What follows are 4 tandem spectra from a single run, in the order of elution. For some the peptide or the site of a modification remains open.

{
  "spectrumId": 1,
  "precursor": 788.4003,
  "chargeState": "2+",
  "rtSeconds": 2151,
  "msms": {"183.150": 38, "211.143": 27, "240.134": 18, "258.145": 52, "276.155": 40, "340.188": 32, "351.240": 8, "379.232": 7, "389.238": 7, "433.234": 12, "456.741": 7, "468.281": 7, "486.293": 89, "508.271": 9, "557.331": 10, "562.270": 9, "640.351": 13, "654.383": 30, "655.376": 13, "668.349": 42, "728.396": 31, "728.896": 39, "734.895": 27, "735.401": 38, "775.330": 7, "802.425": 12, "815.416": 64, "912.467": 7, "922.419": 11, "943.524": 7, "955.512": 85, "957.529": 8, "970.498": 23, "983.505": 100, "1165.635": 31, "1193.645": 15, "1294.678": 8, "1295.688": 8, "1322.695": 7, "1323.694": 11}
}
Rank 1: C[Carbamidomethyl]K[Carboxymethyl]VNSGAFPAPIEK
P(correct): 0.40
Explained peaks:
258.145,y2-18
276.155,y2
340.188,int(PIE)
379.232,int(PAPI)
389.238,y3
456.741,y9-17^2
468.281,y4-18
486.293,y4
557.331,y5
654.383,y6
775.330,b7
912.467,y9-17
922.419,b8

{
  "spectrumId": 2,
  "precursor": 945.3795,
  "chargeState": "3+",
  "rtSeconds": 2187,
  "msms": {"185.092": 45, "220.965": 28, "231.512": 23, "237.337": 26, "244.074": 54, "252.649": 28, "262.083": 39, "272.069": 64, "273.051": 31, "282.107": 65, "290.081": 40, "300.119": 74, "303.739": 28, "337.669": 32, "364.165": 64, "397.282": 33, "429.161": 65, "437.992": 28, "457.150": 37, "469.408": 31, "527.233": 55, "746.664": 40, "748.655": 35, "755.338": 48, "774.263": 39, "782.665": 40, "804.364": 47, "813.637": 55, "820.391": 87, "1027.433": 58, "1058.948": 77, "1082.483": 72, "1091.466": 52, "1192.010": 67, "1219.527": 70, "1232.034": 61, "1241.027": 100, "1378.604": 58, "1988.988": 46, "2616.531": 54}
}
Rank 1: EC[Carbamidomethyl]PSDEC[Carbamidomethyl]GAGVFM[Oxidation]ASHFDRHYC[Carbamidomethyl]GK with an M+1 precursor
P(correct): 0.90
Protein: Ubiquitin-ribosomal protein eS31 fusion protein (RPS27A, P62979)
Explained peaks:
262.083,a2
272.069,b2-18
282.107,int(PSD-18)
290.081,b2
300.119,int(PSD)
364.165,y3
429.161,int(PSDE)
527.233,y4
820.391,y6
1082.483,y8

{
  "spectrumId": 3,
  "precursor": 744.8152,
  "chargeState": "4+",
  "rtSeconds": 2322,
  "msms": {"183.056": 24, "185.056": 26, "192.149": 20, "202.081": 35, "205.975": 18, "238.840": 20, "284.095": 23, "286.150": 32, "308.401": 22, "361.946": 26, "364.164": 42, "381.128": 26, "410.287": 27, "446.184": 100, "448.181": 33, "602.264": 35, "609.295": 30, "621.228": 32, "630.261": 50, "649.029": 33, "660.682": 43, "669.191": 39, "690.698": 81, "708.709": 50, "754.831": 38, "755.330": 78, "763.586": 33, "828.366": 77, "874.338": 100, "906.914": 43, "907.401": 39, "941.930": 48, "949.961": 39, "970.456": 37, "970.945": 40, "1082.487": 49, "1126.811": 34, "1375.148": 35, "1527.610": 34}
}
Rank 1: REC[Carbamidomethyl]PSDEC[Carbamidomethyl]GAGVFMASHFDRHYC[Carbamidomethyl]GK with an M+3 precursor
P(correct): 0.90
Protein: Ubiquitin-ribosomal protein eS31 fusion protein (RPS27A, P62979)
Explained peaks:
286.150,b2
364.164,y3
446.184,b3
630.261,b5
754.831,y12^2
755.330,y12^2 13C
828.366,y13^2
874.338,b7
941.930,y16^2
1082.487,y8

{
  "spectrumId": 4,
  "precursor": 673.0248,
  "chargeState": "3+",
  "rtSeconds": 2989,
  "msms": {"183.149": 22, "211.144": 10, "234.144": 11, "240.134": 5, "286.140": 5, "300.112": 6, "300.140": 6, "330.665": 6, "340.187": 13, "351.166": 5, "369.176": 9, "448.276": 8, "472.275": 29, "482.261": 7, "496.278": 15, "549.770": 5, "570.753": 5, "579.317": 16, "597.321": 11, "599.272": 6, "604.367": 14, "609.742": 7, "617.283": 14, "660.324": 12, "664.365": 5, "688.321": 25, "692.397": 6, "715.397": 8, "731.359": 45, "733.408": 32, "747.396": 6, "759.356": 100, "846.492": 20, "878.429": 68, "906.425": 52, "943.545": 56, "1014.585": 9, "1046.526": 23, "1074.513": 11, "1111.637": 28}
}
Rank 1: C[Carbamidomethyl]RVNSAAFPAPIEK[Formyl]TISK
P(correct): 0.85
Explained peaks:
183.149,int(PI-28)
211.144,int(PI)
234.144,y2
286.140,int(EK[Formyl])
300.112,b2-17
300.140,b5-18^2
340.187,int(PIE)
448.276,y4
472.275,y8^2
496.278,int(PIEK[Formyl])
597.321,int(PIEK[Formyl]T)
599.272,b5-18
604.367,y5
617.283,b5
660.324,a6
664.365,int(PAPIEK[Formyl])
688.321,b6
715.397,y6-18
731.359,a7
733.408,y6
759.356,b7
846.492,y7
878.429,a8
906.425,b8
943.545,y8
1014.585,y9
1046.526,a10
1074.513,b10
1111.637,y10

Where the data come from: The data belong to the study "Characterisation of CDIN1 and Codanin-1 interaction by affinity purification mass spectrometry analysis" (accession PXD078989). Taxon: Homo sapiens. Conditions of this sample: strain: HUDEP-2. The digesting enzyme was trypsin. The measurements used Q Exactive as the mass spectrometer and HCD for fragmentation.